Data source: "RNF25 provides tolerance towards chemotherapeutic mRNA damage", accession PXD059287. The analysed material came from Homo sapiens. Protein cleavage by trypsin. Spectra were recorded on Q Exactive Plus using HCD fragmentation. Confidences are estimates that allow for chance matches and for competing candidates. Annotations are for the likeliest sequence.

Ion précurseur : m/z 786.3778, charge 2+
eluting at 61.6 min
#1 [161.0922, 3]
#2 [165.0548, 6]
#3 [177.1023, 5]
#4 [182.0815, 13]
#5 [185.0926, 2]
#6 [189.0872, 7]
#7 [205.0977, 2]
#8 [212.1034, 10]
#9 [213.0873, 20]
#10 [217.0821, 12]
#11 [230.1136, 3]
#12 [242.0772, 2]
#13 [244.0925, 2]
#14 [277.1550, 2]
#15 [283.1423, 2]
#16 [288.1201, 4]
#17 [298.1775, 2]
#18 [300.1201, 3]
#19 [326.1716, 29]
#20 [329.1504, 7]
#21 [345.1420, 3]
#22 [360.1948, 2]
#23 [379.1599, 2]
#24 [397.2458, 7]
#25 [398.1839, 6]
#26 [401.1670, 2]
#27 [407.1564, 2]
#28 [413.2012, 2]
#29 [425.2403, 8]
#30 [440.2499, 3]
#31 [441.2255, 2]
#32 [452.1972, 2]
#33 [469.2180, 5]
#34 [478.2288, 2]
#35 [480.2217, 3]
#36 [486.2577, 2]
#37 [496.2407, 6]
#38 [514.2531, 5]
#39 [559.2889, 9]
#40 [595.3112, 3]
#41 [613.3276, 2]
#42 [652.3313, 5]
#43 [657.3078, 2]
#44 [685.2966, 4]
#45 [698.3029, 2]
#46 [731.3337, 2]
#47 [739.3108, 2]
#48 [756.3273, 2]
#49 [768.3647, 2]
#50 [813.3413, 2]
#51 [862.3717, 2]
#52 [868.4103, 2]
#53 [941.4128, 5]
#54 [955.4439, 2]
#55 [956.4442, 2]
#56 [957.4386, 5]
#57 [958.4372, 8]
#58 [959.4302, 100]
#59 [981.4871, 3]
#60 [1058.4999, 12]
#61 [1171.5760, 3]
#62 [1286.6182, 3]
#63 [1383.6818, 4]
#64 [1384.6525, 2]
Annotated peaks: 161.0922 [a2]; 185.0926 [internal SP]; 189.0872 [b2]; 213.0873 [internal PD]; 300.1201 [internal SPD]; 326.1716 [internal PDL]; 401.1670 [b4]; 413.2012 [internal SPDL]; 425.2403 [internal PDLV]; 480.2217 [y8^2+]; 486.2577 [a5]; 496.2407 [b5-H2O]; 514.2531 [b5]; 559.2889 [y4]; 595.3112 [b6-H2O]; 613.3276 [b6]; 731.3337 [y6]; 862.3717 [y7]; 941.4128 [y8-H2O]; 959.4302 [y8]; 1058.4999 [y9]; 1171.5760 [y10]; 1286.6182 [y11]; 1383.6818 [y12]
Candidates: {"TSPDLVPMGDWTSR(+10)": "secure, 99%"}
Modified residues: a heavy SILAC label on R14; Elemental formula: C61[13C]6H104N14[15N]4O23S; Cleavages seen: 8 of 13; Protein match: AP-2 complex subunit alpha-2 (AP2A2, O94973); Location: 178-191; Taxon: Homo sapiens